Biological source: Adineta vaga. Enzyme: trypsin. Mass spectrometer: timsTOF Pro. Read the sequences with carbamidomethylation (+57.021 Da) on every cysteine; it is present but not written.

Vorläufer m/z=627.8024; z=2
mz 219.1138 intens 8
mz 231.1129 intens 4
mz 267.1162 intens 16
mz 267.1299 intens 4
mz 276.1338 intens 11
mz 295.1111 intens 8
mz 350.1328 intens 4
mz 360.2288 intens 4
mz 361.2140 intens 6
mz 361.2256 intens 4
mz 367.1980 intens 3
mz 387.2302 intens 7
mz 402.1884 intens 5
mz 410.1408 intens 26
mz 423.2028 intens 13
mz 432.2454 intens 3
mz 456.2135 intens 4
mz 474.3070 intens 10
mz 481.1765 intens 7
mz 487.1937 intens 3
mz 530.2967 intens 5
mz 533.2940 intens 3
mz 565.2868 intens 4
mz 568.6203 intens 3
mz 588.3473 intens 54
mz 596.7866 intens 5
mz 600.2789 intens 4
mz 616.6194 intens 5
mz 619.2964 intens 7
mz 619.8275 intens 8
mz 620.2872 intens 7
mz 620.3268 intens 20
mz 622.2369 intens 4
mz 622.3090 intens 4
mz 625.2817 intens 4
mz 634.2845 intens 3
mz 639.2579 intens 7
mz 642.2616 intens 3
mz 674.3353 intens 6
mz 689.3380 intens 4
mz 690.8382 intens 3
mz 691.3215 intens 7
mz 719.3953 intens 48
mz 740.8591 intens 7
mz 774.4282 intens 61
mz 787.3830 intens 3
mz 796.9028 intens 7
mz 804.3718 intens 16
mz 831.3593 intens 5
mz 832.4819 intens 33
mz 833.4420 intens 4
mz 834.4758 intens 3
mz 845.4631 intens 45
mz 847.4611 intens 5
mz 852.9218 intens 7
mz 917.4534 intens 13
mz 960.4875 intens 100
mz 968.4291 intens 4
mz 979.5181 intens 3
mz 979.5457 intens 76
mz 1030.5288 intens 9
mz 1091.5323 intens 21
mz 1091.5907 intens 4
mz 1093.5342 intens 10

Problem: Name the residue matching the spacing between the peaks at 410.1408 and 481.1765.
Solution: A gap of 71.0357 fits alanine (A), residue mass 71.0371.

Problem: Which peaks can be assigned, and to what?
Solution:
* 474.3070 = y(4)
* 588.3473 = y(5)
* 774.4282 = y(6)
* 845.4631 = y(7)
* 960.4875 = y(8)
* 1091.5323 = y(9)
* 295.1111 = b(2)
* 410.1408 = b(3)
* 481.1765 = b(4)
* 267.1162 = a(2)
* 487.1937 = int. DAWN

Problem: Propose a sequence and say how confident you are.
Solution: YMDAWNIVSR - 0.99

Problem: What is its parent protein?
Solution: ASCH domain-containing protein (EDS130_LOCUS7090, A0A813VTV9, Adineta ricciae), residues 67 to 76; it is shared, with other genes numbering 5.

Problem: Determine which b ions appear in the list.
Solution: b2, b3 and b4.